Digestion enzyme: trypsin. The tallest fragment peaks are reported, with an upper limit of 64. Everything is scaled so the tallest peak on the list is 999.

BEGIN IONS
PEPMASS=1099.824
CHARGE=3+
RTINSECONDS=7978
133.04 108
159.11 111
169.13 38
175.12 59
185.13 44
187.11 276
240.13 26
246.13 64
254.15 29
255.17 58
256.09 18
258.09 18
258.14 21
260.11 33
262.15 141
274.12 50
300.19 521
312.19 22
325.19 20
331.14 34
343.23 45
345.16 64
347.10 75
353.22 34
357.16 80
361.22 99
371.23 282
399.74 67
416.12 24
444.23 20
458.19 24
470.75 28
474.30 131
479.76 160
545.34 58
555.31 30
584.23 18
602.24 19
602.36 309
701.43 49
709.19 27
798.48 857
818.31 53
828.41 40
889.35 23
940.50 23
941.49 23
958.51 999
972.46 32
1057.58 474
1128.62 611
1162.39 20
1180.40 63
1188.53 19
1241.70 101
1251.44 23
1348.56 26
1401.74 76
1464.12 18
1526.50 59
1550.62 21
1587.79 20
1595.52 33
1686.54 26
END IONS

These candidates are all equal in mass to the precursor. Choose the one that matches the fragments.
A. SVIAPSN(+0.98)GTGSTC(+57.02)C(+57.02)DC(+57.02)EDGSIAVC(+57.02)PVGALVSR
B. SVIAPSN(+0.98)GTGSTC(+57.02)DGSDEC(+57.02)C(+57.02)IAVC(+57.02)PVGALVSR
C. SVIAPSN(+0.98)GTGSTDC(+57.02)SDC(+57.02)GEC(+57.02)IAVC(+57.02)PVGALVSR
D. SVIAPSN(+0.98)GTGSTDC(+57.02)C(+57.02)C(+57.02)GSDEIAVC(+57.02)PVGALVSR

Choice C, SVIAPSN(+0.98)GTGSTDC(+57.02)SDC(+57.02)GEC(+57.02)IAVC(+57.02)PVGALVSR. Match counts for b and y ions: 21 for A, 23 for B, 26 for C and 23 for D.

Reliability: 95%
Peak labels: 133.04 (immonium C(cam)); 159.11 (a2); 175.12 (y1); 185.13 (int IA); 187.11 (b2); 246.13 (int C(+57.02)I-CO); 254.15 (int PVG); 258.09 (int C(+57.02)P); 260.11 (int VC(+57.02)); 262.15 (y2); 274.12 (int C(+57.02)I); 300.19 (b3); 325.19 (int PVGA); 331.14 (int AVC(+57.02)); 343.23 (a4); 345.16 (int C(+57.02)IA); 347.10 (int C(+57.02)GE); 353.22 (b4-H2O); 357.16 (int VC(+57.02)P); 361.22 (y3); 371.23 (b4); 399.74 (y8++); 444.23 (int C(+57.02)IAV); 458.19 (int PSN(+0.98)GT); 470.75 (y9-H2O++); 474.30 (y4); 479.76 (y9++); 545.34 (y5); 555.31 (b6); 602.36 (y6); 701.43 (y7); 798.48 (y8); 828.41 (b9); 940.50 (y9-H2O); 941.49 (y9-NH3); 958.51 (y9); 972.46 (b11); 1057.58 (y10); 1128.62 (y11); 1188.53 (b13); 1241.70 (y12); 1348.56 (b14); 1401.74 (y13); 1464.12 (y28++); 1550.62 (b16); 1587.79 (y15)